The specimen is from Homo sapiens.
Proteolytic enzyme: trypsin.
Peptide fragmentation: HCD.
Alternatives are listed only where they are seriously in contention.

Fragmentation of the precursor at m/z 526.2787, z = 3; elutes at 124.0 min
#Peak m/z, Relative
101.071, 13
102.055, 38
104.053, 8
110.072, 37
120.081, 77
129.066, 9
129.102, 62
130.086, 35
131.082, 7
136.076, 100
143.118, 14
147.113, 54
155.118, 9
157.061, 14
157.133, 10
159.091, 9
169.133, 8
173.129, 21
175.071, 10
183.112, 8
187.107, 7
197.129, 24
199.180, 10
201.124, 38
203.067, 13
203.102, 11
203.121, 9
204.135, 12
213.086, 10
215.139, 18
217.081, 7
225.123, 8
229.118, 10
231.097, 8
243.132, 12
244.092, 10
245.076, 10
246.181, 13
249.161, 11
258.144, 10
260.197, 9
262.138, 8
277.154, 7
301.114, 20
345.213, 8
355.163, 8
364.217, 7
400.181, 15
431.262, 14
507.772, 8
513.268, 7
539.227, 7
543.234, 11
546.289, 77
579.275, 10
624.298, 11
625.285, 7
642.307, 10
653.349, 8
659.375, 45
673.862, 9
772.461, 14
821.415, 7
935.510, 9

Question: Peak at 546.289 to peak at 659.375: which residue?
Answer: The residue matching the gap of 113.086 is leucine or isoleucine (L/I), residue mass 113.084.

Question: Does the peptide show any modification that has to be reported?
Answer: Modified: yes (deamidation on N10).

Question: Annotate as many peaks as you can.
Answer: {"imm(Q)": 101.071, "a1": 102.055, "y1-H2O": 129.102, "y1-NH3": 130.086, "imm(Y)": 136.076, "y1": 147.113, "IN(deam)-CO internal": 201.124, "a2": 215.139, "b2-H2O": 225.123, "IN(deam) internal": 229.118, "b2": 243.132, "EN internal": 244.092, "y2": 246.181, "YL-CO internal": 249.161, "YL internal": 277.154, "ENG internal": 301.114, "ENGV internal": 400.181, "y4": 431.262, "b5": 543.234, "y5": 546.289, "b6-H2O": 624.298, "b6-NH3": 625.285, "b6": 642.307, "y6": 659.375, "y7": 772.461, "y8": 935.510}

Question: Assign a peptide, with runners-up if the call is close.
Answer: EIENGVYLIN(deam)GQVK (99%)

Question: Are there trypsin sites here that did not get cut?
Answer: None.

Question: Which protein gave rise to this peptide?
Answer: Protein odr-4 homolog (ODR4, Q5SWX8), residues 214 to 227.

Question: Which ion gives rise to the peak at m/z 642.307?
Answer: The identity of the m/z 642.307 peak is b6: the first 6 residues (EIENGV), charge 1+.